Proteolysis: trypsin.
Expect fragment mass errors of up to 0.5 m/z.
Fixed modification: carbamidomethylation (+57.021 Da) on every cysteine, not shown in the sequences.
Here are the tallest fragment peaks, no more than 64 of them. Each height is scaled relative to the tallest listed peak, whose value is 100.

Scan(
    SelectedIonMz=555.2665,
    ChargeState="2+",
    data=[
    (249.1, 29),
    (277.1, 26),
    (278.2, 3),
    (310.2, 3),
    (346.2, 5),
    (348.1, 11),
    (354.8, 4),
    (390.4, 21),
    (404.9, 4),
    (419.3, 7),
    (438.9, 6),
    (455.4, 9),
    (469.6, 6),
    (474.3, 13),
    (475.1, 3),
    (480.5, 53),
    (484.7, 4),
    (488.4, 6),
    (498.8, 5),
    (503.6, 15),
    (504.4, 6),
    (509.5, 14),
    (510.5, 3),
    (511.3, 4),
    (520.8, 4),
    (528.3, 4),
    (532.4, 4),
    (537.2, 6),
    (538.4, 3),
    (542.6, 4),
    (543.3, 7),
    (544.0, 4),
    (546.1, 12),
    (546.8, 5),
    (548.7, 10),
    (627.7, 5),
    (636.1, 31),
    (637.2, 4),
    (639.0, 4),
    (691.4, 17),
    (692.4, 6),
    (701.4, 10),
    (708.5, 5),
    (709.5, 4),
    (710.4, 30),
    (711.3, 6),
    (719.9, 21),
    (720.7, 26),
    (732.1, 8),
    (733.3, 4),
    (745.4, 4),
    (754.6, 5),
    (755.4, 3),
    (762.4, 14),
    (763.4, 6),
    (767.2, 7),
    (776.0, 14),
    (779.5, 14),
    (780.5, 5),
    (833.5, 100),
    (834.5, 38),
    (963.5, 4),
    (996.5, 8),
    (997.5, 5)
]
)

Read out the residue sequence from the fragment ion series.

The precursor sits at m/z 555.2665 with charge 2+, so the neutral mass is 1108.518 Da.

y series, read from the C-terminus, beginning at water plus a proton (19.018):
y2 310.2: +291.2 = maybe C(+57.02) + M, or K/Q + Y; order not shown
y4 528.3: +218.1 = maybe A + F, or A + M(+15.99), or M + S; order not shown
y5 691.4: +163.1 = Y
y6 762.4: +71.0 = A
y7 833.5: +71.1 = A
y8 996.5: +163.0 = Y
Subtract the last y ion from the whole peptide (MH+): 113.0 = L/I

We read the b series from the N-terminus, starting from a proton (1.007):
b2 277.1: +276.1 = maybe E + F, or E + M(+15.99), or L/I + Y; order not shown
b3 348.1: +71.0 = A
b4 419.3: +71.2 = A
b? 963.5: +544.2 = a gap of unknown composition
MH+ minus water minus the last b ion: 128.0 = K/Q

From b 963.5, y 310.2 and the neutral mass: 163.2 = Y

Partial sequence: LYAAY[gap 218.1]Y(K/Q). Mass does not tell L from I, so L stands for either.

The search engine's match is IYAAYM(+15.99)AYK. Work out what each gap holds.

Gap 218.1 -> M(+15.99)A (218.073)
The whole peptide comes to 1108.526 Da, against 1108.518 measured.

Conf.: secure, 99%
Peak identities:
a2+: 249.1
b2+: 277.1
y2+: 310.2
y5++: 346.2
b3+: 348.1
b4+: 419.3
y8++: 498.8
y4-NH3+: 511.3
y4+: 528.3
y5+: 691.4
y5+ iso1: 692.4
a6+: 701.4
y6-NH3+: 745.4
y6+: 762.4
y6+ iso1: 763.4
y7+: 833.5
y7+ iso1: 834.5
b8+: 963.5
y8+: 996.5
y8+ iso1: 997.5